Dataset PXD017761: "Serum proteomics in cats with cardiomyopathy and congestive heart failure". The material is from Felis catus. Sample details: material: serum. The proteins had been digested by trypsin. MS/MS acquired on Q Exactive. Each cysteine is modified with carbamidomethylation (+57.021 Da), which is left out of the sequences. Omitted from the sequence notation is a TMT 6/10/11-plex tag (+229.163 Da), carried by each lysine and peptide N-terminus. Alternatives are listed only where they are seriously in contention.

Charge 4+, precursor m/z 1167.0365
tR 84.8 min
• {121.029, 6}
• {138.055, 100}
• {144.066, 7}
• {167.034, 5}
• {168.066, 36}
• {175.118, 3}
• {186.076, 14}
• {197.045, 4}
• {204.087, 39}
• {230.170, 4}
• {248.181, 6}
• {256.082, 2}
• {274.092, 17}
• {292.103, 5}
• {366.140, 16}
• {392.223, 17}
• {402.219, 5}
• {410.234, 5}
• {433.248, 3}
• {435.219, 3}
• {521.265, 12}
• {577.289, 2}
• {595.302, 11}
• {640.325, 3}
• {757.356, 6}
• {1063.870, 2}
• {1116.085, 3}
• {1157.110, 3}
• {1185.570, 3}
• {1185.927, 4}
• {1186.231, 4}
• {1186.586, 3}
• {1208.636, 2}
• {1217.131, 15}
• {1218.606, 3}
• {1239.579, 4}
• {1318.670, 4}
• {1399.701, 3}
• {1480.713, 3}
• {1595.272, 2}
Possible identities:
1) GDTHTQILEGLGFNLTER plus an N-glycan near 2434 Da; its composition is open, taking the precursor as the M+1 isotope peak 90%
Observed mass: 4664.117 Da
Peak labels: ox HexNAc fragment at 138.055 | ox HexNAc fragment at 144.066 | ox HexNAc-2H2O at 168.066 | y1 at 175.118 | ox HexNAc-H2O at 186.076 | ox HexNAc at 204.087 | intact tag at 230.170 | ox NeuAc-H2O at 274.092 | ox NeuAc at 292.103 | ox HexHexNAc at 366.140 | b2 at 402.219 | b6++ at 435.219 | b4 at 640.325 | Y1++ at 1217.131 | Y2++ at 1318.670 | Y3++ at 1399.701 | Y4++ at 1480.713